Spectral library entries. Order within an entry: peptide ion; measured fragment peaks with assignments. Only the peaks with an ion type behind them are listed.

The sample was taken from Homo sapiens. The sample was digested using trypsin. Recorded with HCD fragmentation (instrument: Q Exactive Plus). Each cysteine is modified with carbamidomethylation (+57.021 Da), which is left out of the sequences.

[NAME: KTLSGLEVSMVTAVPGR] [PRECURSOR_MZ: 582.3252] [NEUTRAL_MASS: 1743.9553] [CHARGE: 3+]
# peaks
- 102.055|8 = imm(E)
- 104.053|26 = imm(M)
- 175.119|27 = y1
- 312.166|25 = y3-NH3
- 329.193|54 = y3
- 428.261|35 = y4
- 499.299|44 = y5
- 600.346|100 = y6
- 699.415|31 = y7
- 729.412|22 = b7
- 828.480|10 = b8
- 830.457|9 = y8
- 897.503|20 = b9-H2O
- 915.514|18 = b9
- 917.490|8 = y9
- 1028.538|6 = b10-H2O
- 1046.556|14 = b10
$$$$
Estimated confidence: secure, 99%

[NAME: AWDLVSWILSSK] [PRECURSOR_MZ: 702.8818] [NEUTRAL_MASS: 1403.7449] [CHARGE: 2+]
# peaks
- 129.102|25 = y1-H2O
- 130.086|16 = y1-NH3
- 147.113|26 = y1
- 159.091|36 = imm(W)
- 183.113|8 = internal LS-H2O
- 185.165|10 = internal LV-CO
- 201.123|17 = internal LS
- 213.160|10 = internal LV
- 229.118|16 = internal DL
- 230.128|65 = a2
- 234.144|17 = y2
- 246.123|5 = internal SW-CO
- 258.123|72 = b2
- 274.118|21 = internal SW
- 302.112|21 = internal WD
- 321.176|40 = y3
- 328.187|10 = internal DLV
- 373.150|100 = b3
- 387.201|27 = internal SWI
- 415.199|6 = internal WDL
- 434.260|52 = y4
- 500.285|13 = internal SWIL
- 547.344|24 = y5
- 733.417|16 = y6
- 820.456|58 = y7
- 919.526|33 = y8
- 1032.603|17 = y9
- 1147.639|34 = y10
$$$$
Estimated confidence: secure, 99%

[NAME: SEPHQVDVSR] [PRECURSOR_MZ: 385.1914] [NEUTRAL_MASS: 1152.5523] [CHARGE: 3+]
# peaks
- 101.071|9 = imm(Q)
- 102.055|32 = imm(E)
- 110.071|63 = imm(H)
- 112.087|24 = imm(R-NH3)
- 158.092|16 = y1-NH3
- 175.119|99 = y1
- 189.087|100 = a2
- 217.082|36 = b2
- 262.152|15 = y2
- 361.219|42 = y3
- 420.719|63 = y7++
- 469.246|17 = y8++
- 476.248|22 = y4
- 575.317|35 = y5
- 685.364|15 = y6-H2O
- 686.347|13 = y6-NH3
- 703.373|90 = y6
- 840.428|13 = y7
$$$$
Estimated confidence: secure, 99%

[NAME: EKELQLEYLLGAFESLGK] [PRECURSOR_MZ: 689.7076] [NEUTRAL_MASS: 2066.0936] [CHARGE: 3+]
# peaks
- 101.071|13 = imm(Q)
- 102.055|21 = a1
- 120.081|91 = imm(F)
- 129.065|9 = internal GA
- 129.102|49 = y1-H2O
- 130.087|10 = y1-NH3
- 136.076|79 = imm(Y)
- 147.112|22 = y1
- 171.112|17 = internal LG
- 173.128|9 = internal SL-CO
- 199.180|18 = internal LL-CO
- 201.123|19 = internal SL
- 204.134|26 = y2
- 215.139|13 = internal EL-CO
- 219.112|9 = internal AF
- 227.174|9 = internal LL
- 240.134|14 = b2-H2O
- 242.149|17 = internal LQ
- 243.133|14 = internal EL
- 277.118|21 = internal FE
- 317.217|9 = y3
- 369.175|8 = b3-H2O
- 404.250|24 = y4
- 482.257|10 = b4-H2O
- 533.290|16 = y5
- 628.328|12 = b5
- 680.358|24 = y6
- 741.403|11 = b6
- 751.391|14 = y7
- 808.417|100 = y8
- 870.448|19 = b7
- 905.471|10 = y16++
- 921.508|34 = y9
- 1015.509|12 = b8-H2O
- 1033.511|23 = b8
- 1146.599|13 = b9
$$$$
Estimated confidence: secure, 99%

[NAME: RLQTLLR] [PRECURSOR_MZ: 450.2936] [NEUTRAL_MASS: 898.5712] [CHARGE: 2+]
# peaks
- 112.087|17 = imm(R-NH3)
- 157.108|8 = y1-H2O
- 158.092|20 = y1-NH3
- 175.119|100 = y1
- 271.176|8 = y2-NH3
- 288.202|10 = y2
- 441.780|45 = p-NH3++
- 499.298|12 = b4
- 584.387|8 = a5
- 594.370|14 = b5-H2O
- 595.360|10 = b5-NH3
- 612.382|19 = b5
- 630.392|14 = y5
- 697.470|16 = a6
- 725.467|14 = b6
- 743.479|16 = y6
$$$$
Estimated confidence: probable, 95%

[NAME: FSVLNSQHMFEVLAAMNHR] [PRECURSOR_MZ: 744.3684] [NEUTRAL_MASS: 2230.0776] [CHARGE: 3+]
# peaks
- 101.071|14 = imm(Q)
- 102.055|10 = imm(E)
- 104.053|7 = imm(M)
- 110.072|40 = imm(H)
- 120.081|100 = imm(F)
- 157.134|10 = internal LA-CO
- 175.119|36 = y1
- 185.128|7 = internal LA
- 185.165|23 = internal VL-CO
- 207.112|15 = a2
- 213.160|10 = internal VL
- 217.098|10 = b2-H2O
- 228.135|10 = internal LN
- 235.106|17 = b2
- 316.166|20 = b3-H2O
- 557.259|12 = y4
- 628.298|26 = y5
- 699.335|44 = y6
- 812.418|26 = y7
- 911.490|14 = y8
- 949.454|9 = y16++
- 1040.523|9 = y9
- 1187.604|14 = y10
- 1318.626|10 = y11
- 1320.587|8 = b11
$$$$
Estimated confidence: secure, 99%